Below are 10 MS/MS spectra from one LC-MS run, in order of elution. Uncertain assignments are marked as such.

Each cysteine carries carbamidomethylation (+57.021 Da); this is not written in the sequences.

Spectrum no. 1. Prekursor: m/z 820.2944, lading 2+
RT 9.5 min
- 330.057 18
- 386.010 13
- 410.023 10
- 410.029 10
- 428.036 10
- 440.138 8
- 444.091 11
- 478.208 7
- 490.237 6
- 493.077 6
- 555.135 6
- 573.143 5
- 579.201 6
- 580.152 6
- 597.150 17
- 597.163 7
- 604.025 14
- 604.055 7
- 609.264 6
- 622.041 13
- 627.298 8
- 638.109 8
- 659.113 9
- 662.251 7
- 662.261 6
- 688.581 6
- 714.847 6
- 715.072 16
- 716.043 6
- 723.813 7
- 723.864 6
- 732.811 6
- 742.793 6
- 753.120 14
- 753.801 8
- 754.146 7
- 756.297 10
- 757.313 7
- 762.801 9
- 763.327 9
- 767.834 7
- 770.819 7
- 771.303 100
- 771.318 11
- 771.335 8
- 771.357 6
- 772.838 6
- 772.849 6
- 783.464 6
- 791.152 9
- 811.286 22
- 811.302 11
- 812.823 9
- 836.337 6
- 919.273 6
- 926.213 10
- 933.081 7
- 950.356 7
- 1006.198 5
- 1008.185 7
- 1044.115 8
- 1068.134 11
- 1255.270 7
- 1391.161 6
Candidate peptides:
  DS(+79.97)DRYSDNEEDSK: 0.20
  DSDRYS(+79.97)DNEEDSK: 0.10
  DSDRY(+79.97)SDNEEDSK: 0.05
Peak assignments under the best match: y4 478.208, parent-H3PO4 2+ 771.303, parent-H2O 2+ 811.286, y7 836.337, b7 919.273

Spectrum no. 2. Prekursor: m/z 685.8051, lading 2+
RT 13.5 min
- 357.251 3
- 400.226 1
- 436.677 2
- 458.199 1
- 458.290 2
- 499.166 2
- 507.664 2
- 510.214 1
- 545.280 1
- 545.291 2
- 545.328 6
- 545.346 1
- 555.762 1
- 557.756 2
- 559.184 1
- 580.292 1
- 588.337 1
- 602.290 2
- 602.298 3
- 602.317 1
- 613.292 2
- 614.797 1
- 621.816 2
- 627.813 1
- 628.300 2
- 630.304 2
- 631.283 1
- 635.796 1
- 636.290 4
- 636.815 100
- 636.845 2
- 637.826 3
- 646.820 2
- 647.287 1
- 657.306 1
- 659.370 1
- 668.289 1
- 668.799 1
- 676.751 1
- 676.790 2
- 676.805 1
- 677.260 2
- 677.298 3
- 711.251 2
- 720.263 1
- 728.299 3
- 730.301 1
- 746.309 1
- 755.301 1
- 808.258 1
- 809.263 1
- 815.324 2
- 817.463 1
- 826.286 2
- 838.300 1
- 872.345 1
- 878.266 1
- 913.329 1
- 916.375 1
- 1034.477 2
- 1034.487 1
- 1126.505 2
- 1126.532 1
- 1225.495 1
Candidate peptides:
  S(+79.97)GGSGERN(+0.98)STPLK: 0.30
Peak assignments: y3 357.251, y7-NH3 2+ 400.226, GERN(+0.98) internal 458.199, y4 458.290, b10-NH3 2+ 499.166, y10 2+ 545.280, y5 545.328, y12 2+ 602.298, parent-H3PO4 2+ 636.815, parent-H2O 2+ 676.790, parent-NH3 2+ 677.298, b7 711.251, b8-H3PO4 728.299, b8-H2O 808.258, b9-H3PO4 815.324, b8 826.286, b10-H3PO4 916.375, b12-H3PO4 1126.505

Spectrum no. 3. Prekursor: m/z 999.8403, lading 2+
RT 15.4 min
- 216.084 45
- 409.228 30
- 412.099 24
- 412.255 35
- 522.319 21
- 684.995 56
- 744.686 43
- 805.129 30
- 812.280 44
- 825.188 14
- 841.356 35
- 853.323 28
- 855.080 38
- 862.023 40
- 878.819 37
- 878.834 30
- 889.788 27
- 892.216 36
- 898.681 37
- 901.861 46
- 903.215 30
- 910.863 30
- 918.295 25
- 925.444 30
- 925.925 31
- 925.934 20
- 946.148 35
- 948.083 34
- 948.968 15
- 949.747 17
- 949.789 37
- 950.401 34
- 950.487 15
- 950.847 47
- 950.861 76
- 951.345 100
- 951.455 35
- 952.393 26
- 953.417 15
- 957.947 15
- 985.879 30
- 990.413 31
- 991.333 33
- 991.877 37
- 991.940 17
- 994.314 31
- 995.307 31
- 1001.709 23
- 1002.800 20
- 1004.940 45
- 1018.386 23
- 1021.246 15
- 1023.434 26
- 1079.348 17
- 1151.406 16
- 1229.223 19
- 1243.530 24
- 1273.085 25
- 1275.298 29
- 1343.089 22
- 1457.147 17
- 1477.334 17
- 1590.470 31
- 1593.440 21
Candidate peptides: unassigned

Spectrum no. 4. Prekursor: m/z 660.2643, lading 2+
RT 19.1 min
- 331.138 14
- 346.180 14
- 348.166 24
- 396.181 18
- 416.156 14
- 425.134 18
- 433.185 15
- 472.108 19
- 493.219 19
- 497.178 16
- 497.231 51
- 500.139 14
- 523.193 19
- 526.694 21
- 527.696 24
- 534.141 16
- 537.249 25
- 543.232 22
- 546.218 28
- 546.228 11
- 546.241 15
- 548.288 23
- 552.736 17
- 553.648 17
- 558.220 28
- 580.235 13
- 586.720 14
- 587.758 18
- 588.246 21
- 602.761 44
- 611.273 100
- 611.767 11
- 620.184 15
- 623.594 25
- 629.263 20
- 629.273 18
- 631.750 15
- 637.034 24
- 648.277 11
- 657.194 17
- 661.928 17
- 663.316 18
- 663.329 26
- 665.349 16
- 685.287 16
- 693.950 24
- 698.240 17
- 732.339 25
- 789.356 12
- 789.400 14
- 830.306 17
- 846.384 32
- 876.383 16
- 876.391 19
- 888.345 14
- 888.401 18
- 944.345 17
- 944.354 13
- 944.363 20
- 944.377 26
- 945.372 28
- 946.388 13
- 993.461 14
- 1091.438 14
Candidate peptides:
  GGNFGGS(+79.97)PGYGGGR: 0.99
Formula: C52H75N18O21P | Calculated mass: 1318.5092 Da | Order not fixed by the main ion series: G2-N3, P8-Y10, G11-R14
Peak assignments: y4 346.180, b5-NH3 416.156, b5 433.185, y11-H3PO4 2+ 497.231, y11 2+ 546.218, parent-H3PO4 2+ 611.273, y13 2+ 631.750, b7 657.194, y7 663.316, y8-H3PO4 732.339, y9-H3PO4 789.356, y8 830.306, y10-H3PO4 846.384, y10 944.363, y11-H3PO4 993.461, y11 1091.438

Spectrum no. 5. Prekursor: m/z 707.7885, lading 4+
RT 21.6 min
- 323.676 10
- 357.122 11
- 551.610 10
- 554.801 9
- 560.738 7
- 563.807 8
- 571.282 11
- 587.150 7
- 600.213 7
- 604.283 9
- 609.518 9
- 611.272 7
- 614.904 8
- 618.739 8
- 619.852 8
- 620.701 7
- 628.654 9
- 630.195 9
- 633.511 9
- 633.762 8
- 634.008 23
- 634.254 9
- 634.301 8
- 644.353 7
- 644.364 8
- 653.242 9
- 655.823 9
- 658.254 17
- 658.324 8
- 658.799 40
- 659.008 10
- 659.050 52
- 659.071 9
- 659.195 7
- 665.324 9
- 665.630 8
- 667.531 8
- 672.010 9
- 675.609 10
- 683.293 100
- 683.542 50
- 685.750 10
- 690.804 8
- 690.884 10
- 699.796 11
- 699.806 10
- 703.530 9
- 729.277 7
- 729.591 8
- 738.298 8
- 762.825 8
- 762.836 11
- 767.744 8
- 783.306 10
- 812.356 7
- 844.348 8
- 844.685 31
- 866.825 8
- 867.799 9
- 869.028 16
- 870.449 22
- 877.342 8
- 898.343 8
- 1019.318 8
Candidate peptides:
  KAPS(+79.97)ASDS(+79.97)DSKADS(+79.97)DGAKPEPVAMAR: 0.05
  KAPS(+79.97)AS(+79.97)DSDSKADS(+79.97)DGAKPEPVAMAR: 0.05
  KAPSAS(+79.97)DS(+79.97)DSKADS(+79.97)DGAKPEPVAMAR: 0.05
  KAPS(+79.97)ASDSDS(+79.97)KADS(+79.97)DGAKPEPVAMAR: 0.05
Peak assignments under the best match: y11-H2O 2+ 554.801, y11 2+ 563.807, y6 644.353, b12 2+ 653.242, y13-H3PO4 2+ 655.823, parent-H3PO4 4+ 683.293, parent-H3PO4 4+ 13C 683.542, parent-NH3 4+ 703.530, b17-H3PO4 2+ 866.825, y8 870.449, b9 1019.318

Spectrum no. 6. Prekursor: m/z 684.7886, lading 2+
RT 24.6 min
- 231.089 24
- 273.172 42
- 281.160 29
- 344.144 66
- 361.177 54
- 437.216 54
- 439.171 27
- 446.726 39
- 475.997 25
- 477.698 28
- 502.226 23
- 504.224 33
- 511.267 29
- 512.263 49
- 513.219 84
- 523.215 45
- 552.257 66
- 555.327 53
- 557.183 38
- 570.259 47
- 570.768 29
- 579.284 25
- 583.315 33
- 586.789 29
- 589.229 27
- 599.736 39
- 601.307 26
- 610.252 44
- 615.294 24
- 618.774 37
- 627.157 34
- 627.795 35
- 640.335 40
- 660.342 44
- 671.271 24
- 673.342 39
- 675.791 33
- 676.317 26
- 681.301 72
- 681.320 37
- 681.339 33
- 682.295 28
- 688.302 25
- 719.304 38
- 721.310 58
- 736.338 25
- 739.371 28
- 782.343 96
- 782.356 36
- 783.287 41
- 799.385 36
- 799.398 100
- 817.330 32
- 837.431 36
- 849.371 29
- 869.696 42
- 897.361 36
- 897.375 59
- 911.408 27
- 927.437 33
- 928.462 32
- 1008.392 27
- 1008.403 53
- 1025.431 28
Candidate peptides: no confident match

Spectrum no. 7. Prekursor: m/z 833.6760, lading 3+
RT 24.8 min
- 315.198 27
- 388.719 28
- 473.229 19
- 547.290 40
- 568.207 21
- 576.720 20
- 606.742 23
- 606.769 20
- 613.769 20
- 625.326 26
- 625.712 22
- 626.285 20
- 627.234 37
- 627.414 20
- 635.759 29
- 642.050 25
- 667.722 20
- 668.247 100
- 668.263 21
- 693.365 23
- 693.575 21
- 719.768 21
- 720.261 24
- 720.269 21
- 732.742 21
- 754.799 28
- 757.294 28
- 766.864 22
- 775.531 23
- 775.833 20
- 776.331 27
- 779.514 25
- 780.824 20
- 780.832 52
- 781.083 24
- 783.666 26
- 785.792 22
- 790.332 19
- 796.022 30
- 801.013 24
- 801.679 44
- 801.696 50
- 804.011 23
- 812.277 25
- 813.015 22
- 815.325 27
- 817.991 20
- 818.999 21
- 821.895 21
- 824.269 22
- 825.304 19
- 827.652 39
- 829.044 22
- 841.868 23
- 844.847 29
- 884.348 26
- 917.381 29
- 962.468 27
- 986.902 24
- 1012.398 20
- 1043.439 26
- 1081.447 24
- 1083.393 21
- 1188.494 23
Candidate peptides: not identified

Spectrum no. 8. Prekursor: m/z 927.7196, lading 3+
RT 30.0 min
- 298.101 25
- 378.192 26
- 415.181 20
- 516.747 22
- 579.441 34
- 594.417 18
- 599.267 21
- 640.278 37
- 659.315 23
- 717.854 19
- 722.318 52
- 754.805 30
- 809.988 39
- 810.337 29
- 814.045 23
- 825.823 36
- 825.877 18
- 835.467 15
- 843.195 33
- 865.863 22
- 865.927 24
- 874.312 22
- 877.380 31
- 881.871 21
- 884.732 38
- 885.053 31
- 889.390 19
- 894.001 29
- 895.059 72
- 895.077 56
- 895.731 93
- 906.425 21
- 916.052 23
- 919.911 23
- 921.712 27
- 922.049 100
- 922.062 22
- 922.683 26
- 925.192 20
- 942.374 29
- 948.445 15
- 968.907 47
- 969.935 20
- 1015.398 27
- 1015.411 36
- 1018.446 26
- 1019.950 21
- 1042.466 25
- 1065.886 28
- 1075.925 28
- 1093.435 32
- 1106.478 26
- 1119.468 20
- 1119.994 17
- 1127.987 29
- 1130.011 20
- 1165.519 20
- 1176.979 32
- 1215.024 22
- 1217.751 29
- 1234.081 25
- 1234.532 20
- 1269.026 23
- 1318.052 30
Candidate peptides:
  EDALDDSVSSSS(+79.97)VHAS(+79.97)PLASS(+79.97)PVRK: 0.20
  EDALDDSVSSSSVHAS(+79.97)PLAS(+79.97)S(+79.97)PVRK: 0.15
  EDALDDSVSSSS(+79.97)VHAS(+79.97)PLAS(+79.97)SPVRK: 0.05
  EDALDDSVSSS(+79.97)SVHAS(+79.97)PLASS(+79.97)PVRK: 0.05
Peak assignments under the best match: b3-H2O 298.101, DALD internal 415.181, b16 2+ 874.312, y15 2+ 881.871, parent-H3PO4 3+ 895.059, y17-H3PO4 2+ 919.911, parent-H2O 3+ 921.712, parent-NH3 3+ 922.049, y17 2+ 968.907, y18 2+ 1018.446, y20 2+ 1119.468, y21-H3PO4 2+ 1127.987, y21 2+ 1176.979, y23 2+ 1269.026, y24-NH3 2+ 1318.052

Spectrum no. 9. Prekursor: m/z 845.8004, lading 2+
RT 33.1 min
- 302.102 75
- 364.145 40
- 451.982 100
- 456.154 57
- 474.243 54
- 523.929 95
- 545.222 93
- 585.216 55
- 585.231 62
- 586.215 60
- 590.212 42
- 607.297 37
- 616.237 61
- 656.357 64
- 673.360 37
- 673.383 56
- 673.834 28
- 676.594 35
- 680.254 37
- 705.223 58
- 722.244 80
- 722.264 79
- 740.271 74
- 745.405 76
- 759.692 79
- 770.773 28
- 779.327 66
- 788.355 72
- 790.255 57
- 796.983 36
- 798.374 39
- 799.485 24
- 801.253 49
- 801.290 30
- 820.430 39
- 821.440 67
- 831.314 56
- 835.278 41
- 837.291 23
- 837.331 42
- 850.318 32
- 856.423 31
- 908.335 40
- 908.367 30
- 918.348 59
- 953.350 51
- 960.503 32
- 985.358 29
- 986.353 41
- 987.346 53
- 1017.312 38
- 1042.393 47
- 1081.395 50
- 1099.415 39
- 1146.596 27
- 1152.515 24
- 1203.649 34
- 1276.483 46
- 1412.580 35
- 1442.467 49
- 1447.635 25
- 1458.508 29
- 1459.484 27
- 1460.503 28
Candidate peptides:
  FSEMMNNMGGDEDVD: 0.70
Peak assignments: b3 364.145, b6-H2O 722.264, b6 740.271, y8 837.291, b8 985.358, b9 1042.393, b10-H2O 1081.395, b10 1099.415, b13 1458.508

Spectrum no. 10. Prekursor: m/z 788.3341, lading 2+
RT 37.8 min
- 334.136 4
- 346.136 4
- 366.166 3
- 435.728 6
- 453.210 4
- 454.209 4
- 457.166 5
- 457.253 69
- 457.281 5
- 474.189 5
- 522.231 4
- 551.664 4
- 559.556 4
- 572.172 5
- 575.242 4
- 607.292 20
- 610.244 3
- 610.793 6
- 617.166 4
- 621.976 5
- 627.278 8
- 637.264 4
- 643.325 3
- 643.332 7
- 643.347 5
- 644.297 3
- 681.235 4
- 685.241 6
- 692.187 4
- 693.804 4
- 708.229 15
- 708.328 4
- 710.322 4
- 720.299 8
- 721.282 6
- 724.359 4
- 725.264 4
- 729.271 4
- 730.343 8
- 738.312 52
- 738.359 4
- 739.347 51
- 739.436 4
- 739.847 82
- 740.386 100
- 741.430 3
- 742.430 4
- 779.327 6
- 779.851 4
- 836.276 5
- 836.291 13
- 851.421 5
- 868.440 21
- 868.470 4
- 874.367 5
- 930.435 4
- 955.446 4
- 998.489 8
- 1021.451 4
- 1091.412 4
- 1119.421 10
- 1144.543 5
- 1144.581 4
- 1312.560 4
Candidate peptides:
  TYS(+79.97)FEQPWPNAR: 0.85
Formula: C69H95N18O23P | Calculated mass: 1574.6555 Da | Order not fixed by the main ion series: T1-E5, P9-R12
Peak assignments: b3-H3PO4 334.136, y4 457.253, S(+79.97)FEQ internal 572.172, y10-H3PO4 2+ 607.292, y5 643.332, b5 708.229, b6-H3PO4 738.312, parent-H3PO4 2+ 739.347, parent-H3PO4 2+ 13C 739.847, y6 740.386, parent-H2O 2+ 779.327, b6 836.291, y7-NH3 851.421, y7 868.440, b8-H3PO4 1021.451, b8 1119.421

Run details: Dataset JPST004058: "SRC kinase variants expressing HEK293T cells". Sampled organism(s): Homo sapiens. Experimental condition: strain: HEK293T; material: cell lysate; extract: TiO2 phosphopeptide enrichment. Protease used: trypsin.